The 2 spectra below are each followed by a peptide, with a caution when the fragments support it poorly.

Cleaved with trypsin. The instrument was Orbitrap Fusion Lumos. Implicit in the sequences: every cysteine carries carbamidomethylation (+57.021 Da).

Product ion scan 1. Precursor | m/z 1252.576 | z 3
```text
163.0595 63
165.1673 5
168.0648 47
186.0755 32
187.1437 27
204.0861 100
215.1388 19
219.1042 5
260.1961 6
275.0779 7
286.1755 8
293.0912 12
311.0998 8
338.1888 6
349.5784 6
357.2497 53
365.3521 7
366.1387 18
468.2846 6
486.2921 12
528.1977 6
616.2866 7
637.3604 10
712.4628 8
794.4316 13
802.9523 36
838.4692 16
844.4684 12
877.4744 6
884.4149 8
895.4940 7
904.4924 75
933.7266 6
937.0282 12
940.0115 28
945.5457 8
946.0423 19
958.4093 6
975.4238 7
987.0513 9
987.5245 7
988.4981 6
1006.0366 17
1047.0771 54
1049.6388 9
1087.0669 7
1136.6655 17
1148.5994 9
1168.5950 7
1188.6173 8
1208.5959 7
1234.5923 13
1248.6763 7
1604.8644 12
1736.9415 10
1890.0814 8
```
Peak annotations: {"ox HexNAc-2H2O": 168.06, "ox HexNAc-H2O": 186.08, "a2": 187.14, "ox HexNAc": 204.09, "b2": 215.14, "y2": 260.20, "b3": 286.18, "y3": 357.25, "ox HexHexNAc": 366.14, "y4-H2O": 468.28, "y4": 486.29, "y6": 712.46, "y15^2": 802.95, "y16^2": 838.47, "Y0^2": 945.55, "Y0^2 M+1": 946.04, "Y1^2": 1047.08, "Y0": 1890.08}
Candidates:
  TIAPGSN(+1864.63)VSHTIILEPLK at M+1 (90%)
Intensity explained: 50% | Cleavages seen: 6 of 17

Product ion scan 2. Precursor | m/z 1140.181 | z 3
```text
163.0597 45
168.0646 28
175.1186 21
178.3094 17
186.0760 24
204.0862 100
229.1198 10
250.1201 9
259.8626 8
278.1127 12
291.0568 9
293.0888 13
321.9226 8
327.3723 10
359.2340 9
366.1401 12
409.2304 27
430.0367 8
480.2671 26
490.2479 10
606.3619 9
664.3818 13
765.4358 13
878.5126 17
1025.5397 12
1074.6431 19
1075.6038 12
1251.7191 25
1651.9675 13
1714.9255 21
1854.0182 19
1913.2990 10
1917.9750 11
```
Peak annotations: none made
Candidates: unidentified